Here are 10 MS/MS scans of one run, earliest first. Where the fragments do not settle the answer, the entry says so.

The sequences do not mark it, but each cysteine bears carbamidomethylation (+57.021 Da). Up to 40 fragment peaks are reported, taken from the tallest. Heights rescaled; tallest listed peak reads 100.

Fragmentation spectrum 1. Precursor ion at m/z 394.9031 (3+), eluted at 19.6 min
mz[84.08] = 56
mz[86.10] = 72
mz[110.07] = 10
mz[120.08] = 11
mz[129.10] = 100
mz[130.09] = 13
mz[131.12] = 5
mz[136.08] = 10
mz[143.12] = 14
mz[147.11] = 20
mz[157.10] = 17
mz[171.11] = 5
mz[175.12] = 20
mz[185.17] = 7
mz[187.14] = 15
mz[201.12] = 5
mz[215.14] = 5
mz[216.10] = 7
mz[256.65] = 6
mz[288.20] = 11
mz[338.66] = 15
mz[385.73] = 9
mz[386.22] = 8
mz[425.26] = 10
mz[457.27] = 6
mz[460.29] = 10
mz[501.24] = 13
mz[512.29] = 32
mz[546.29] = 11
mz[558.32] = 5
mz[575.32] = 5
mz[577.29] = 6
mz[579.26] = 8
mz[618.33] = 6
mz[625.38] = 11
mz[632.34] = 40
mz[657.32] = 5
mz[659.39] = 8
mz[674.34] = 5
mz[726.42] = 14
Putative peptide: K[Methyl]TGGVTISHLR
Match probability: 75%
What each peak is:
y1 175.12
y2 288.20
y3 425.26
y4 512.29
y4^2+ 256.65
y5 625.38
y6 726.42
b5 457.27
b6 558.32
int(TGG) 216.10
immonium L/I 86.10
immonium H 110.07

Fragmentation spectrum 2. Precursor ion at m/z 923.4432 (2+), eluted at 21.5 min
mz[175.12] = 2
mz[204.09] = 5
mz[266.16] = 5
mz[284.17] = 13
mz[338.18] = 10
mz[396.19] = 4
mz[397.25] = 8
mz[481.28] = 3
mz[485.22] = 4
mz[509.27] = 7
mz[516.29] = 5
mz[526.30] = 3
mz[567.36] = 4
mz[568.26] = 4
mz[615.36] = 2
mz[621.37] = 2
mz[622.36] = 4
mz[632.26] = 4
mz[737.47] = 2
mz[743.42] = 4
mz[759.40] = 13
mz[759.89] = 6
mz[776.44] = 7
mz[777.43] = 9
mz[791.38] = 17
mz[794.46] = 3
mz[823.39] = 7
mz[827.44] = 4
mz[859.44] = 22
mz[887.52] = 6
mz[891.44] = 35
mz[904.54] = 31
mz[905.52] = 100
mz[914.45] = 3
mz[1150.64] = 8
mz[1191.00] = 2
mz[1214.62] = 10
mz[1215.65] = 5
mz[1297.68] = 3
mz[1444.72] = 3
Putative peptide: TVHMM[Dioxidation]PM[Oxidation]QVQVQVNR
Match probability: 25%
Could also be: TVHM[Dioxidation]MPM[Oxidation]QVQVQVNR [15%]
What each peak is under the best match:
y1 175.12
y4 516.29
y5 615.36
y6 743.42
y10 1214.62
y13^2+ 823.39
b3 338.18
b5 632.26
y10-64 1150.64
y13-64^2+ 791.38
p-64^2+ 891.44

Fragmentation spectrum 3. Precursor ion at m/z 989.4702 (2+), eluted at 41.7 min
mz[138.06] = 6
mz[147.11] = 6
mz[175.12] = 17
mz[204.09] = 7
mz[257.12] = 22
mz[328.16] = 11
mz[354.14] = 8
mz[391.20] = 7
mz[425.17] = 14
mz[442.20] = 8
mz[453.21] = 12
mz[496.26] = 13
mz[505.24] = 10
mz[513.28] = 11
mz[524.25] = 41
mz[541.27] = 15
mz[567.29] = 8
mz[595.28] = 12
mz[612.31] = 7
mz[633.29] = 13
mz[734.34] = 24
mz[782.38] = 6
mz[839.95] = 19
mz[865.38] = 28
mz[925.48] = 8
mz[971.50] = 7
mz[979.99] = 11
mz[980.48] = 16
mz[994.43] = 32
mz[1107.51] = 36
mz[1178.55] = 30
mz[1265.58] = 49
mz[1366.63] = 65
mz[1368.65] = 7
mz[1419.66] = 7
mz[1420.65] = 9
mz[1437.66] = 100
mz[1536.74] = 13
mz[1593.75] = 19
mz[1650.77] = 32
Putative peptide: no peptide assigned

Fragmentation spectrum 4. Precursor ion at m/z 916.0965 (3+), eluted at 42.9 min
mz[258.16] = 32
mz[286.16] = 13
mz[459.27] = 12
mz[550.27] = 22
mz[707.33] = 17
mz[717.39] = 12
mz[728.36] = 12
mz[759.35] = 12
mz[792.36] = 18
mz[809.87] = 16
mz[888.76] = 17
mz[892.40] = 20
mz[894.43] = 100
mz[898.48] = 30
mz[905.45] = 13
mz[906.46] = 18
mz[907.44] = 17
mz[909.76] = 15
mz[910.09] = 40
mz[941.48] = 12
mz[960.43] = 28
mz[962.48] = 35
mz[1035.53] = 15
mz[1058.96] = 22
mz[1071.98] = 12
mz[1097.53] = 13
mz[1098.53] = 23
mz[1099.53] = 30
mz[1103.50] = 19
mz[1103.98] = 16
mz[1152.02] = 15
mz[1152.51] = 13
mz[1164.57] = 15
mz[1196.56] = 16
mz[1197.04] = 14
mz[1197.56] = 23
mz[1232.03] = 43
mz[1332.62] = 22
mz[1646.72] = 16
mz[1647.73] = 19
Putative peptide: KGPAWSNSLFEDNAEHGLGM[Oxidation]EVGQR with an M+1 precursor
Match probability: 90%
Explained intensity: 50%
What each peak is:
y4 459.27
y7 792.36
y8 905.45
y9 962.48
y10 1099.53
y10^2+ 550.27
y13^2+ 707.33
y20^2+ 1103.50
y22^2+ 1232.03
b9 941.48
b12 1332.62
b14^2+ 759.35
b15 1646.72
b16^2+ 892.40
y2-17 286.16
y10-64 1035.53
y11-64 1164.57
p-18^3+ 909.76
p-17^3+ 910.09
y8 13C 906.46
b15 13C 1647.73

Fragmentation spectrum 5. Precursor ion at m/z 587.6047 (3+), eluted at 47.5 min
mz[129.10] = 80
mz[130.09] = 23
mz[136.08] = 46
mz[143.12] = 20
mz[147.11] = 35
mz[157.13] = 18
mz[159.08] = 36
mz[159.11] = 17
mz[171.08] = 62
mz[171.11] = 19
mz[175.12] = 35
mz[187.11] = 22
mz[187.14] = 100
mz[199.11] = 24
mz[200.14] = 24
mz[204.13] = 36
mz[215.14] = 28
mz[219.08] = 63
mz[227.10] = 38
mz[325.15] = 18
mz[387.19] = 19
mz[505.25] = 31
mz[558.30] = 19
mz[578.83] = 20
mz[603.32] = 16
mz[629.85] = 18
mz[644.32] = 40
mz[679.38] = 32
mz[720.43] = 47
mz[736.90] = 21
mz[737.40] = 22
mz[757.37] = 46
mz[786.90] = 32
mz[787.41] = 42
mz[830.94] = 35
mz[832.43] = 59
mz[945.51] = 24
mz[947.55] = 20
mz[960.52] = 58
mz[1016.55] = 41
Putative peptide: DMPEFFQQEKFEGK with an M+1 precursor
Match probability: 90%
Explained intensity: 27%
What each peak is:
y1 147.11
y2 204.13
y10^2+ 644.32
y12^2+ 757.37
y12^3+ 505.25
y1-18 129.10
y1-17 130.09
y2-17 187.11
a2 219.08

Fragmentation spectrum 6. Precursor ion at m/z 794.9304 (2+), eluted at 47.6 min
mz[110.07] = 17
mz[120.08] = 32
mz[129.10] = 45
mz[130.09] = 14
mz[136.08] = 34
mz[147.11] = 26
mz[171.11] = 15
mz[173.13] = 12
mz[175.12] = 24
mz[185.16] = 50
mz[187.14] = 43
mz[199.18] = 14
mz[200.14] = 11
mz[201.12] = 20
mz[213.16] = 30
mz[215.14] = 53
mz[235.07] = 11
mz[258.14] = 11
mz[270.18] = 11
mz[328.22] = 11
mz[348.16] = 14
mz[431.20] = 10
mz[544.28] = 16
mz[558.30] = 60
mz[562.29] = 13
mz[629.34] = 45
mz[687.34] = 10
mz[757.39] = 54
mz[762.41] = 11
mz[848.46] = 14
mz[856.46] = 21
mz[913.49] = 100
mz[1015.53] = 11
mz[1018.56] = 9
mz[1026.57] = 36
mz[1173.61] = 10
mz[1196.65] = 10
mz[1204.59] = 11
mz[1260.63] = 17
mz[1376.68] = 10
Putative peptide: TLLSM[Oxidation]IGVQAPANTR with an M+1 precursor
Match probability: 99%
Explained intensity: 61%
What each peak is:
y1 175.12
y5 558.30
y6 629.34
y7 757.39
y8 856.46
y9 913.49
y10 1026.57
y11 1173.61
y12 1260.63
b2 215.14
b3 328.22
b5 562.29
b5-18 544.28
a2 187.14
int(IG) 171.11
int(LS-28) 173.13
int(LS) 201.12
int(SM[Oxidation]) 235.07
int(IGV) 270.18
int(LSM[Oxidation]) 348.16

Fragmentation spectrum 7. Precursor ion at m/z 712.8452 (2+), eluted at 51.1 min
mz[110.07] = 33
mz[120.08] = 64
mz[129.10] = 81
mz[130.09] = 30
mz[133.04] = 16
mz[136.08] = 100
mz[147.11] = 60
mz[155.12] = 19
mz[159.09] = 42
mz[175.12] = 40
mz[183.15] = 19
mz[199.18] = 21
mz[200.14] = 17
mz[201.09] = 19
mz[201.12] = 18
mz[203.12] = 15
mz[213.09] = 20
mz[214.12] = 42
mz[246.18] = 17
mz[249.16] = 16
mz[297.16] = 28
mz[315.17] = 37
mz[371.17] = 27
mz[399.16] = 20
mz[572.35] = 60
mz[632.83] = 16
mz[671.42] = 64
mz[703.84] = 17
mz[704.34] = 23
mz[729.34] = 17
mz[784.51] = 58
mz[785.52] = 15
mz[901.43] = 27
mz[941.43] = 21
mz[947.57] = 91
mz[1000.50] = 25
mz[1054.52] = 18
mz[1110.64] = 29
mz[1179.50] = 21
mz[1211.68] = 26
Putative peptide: CPLLVDSEGWVK, carrying a sodium ion in place of a proton (+21.982 Da) at an undetermined site
Match probability: 40%
What each peak is:
y1 147.11
y2 246.18
y8 941.43
y9 1054.52
y11^2+ 632.83
b3 371.17
b10 1179.50
y1-18 129.10
y1-17 130.09
a1 133.04
p-18^2+ 703.84
p-17^2+ 704.34
immonium W 159.09

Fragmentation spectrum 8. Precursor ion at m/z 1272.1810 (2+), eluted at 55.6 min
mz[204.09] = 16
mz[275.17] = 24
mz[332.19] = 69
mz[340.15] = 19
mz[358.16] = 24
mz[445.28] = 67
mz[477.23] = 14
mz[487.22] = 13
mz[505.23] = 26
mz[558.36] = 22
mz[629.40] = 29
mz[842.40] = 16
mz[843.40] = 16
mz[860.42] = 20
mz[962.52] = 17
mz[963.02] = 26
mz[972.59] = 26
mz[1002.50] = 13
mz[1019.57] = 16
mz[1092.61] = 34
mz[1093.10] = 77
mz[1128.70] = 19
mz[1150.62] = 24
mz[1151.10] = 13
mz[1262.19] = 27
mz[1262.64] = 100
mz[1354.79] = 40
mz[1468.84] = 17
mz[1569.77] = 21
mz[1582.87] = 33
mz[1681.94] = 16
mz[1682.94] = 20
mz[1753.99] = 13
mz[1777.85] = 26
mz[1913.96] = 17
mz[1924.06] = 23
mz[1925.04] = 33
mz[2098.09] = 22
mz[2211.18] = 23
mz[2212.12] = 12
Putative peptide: EIDFLGNAVNNPERPFVAILGGAK with an M+2 precursor
Match probability: 98%
Explained intensity: 70%
What each peak is:
y3 275.17
y4 332.19
y5 445.28
y6 558.36
y7 629.40
y10 972.59
y11 1128.70
y13 1354.79
y14 1468.84
y15 1582.87
y16 1681.94
y19 1924.06
y19^2+ 962.52
y21^2+ 1092.61
b3 358.16
b4 505.23
b8 860.42
b14 1569.77
b3-18 340.15
b4-18 487.22
b8-18 842.40
b8-17 843.40
a4 477.23
p-18^2+ 1262.19
y19^2+ 13C 963.02
y21^2+ 13C 1093.10
y16 13C 1682.94

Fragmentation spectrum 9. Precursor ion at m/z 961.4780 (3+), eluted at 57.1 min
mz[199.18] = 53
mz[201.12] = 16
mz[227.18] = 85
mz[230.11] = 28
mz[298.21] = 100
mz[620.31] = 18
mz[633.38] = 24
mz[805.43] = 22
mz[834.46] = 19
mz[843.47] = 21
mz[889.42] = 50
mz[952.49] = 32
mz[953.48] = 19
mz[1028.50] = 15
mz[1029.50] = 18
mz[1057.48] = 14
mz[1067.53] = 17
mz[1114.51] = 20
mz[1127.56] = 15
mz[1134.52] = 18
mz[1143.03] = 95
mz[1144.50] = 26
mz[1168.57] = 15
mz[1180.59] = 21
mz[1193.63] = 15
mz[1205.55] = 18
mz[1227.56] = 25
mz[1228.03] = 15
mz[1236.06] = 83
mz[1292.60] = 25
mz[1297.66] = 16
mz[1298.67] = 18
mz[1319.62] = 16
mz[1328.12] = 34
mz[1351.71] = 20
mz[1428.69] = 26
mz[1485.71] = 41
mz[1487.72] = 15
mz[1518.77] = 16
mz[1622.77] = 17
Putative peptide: LLALWGNNYVDHGPYSEFGDLLTMR with an M+1 precursor
Match probability: 99%
Explained intensity: 63%
What each peak is:
y5 633.38
y7 805.43
y8 952.49
y10 1168.57
y12 1428.69
y13 1485.71
y14 1622.77
y18^2+ 1057.48
y19^2+ 1114.51
y20^2+ 1143.03
y21^2+ 1236.06
y22^2+ 1292.60
y23^2+ 1328.12
b2 227.18
b3 298.21
y21-17^2+ 1227.56
y23-17^2+ 1319.62
a2 199.18

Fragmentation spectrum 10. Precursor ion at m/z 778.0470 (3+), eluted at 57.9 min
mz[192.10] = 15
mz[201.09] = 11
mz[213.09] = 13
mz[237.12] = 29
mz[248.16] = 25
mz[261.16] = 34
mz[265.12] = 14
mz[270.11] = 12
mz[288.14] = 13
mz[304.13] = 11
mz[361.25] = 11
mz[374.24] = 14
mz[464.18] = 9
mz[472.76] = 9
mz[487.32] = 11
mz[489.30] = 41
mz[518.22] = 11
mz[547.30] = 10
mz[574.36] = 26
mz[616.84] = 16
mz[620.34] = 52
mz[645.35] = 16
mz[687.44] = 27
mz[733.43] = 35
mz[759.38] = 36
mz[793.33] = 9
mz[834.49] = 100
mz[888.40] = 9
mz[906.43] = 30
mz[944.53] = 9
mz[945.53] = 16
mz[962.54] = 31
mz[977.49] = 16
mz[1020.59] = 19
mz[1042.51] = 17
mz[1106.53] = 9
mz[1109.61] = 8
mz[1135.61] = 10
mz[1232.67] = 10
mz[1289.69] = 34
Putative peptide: ASFTEEQLSDNFQTLMGAITK with an M+1 precursor
Match probability: 98%
Explained intensity: 51%
What each peak is:
y2 248.16
y3 361.25
y5 489.30
y6 620.34
y7 733.43
y8 834.49
y9 962.54
y10 1109.61
b7 793.33
b8 906.43
y9-18 944.53
y9-17 945.53
y9-18^2+ 472.76
b3-18 288.14
b5-18 518.22
b8-18 888.40
int(SDNF) 464.18

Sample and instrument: Digested with trypsin.